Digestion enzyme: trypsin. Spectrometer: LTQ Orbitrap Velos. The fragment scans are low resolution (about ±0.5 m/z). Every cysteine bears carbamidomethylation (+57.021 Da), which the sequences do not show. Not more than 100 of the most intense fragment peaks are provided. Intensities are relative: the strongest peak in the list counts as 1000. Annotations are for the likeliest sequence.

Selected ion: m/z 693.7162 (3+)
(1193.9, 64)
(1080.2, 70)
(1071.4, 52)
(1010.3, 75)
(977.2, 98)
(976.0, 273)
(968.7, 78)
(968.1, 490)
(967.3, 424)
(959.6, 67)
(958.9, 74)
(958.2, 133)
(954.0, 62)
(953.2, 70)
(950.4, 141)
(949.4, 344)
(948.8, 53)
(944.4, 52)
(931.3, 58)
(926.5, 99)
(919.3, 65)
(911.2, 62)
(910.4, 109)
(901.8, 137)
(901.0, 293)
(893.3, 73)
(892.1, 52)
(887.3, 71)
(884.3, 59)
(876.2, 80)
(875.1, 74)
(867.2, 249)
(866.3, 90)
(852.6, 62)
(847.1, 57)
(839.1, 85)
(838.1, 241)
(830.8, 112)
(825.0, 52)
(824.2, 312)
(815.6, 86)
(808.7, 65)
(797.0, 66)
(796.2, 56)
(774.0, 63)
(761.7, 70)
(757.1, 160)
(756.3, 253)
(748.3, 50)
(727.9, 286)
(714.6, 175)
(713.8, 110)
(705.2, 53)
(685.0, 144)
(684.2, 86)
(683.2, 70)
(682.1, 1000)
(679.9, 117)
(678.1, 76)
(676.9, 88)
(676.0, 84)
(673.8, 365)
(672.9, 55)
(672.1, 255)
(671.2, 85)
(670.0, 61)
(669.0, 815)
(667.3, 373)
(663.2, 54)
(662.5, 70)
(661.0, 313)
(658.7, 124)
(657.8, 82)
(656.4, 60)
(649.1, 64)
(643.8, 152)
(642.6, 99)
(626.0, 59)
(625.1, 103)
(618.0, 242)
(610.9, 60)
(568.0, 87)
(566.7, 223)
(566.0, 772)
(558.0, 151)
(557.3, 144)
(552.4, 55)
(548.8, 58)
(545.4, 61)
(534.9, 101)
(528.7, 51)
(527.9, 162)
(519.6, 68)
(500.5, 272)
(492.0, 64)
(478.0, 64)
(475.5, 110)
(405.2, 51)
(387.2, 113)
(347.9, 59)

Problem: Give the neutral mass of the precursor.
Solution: 2078.127 Da. Working: subtract the proton mass 1.00728 from the m/z, then multiply by 3.

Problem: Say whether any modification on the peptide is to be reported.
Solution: No.

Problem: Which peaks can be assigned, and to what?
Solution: 387.2 b6++ or y4-H2O, 405.2 y4, 475.5 y9++, 500.5 b8++, 566.0 b9++, 625.1 y6, 727.9 b12++, 756.3 b13++ or b6-NH3, 838.1 b14++, 866.3 b15++, 901.0 b16-H2O++, 910.4 b16++, 949.4 y9, 950.4 y9 isotope, 958.2 b17-H2O++, 967.3 b17++

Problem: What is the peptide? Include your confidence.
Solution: RRFKGQILMPNIGYGSNK - 0.99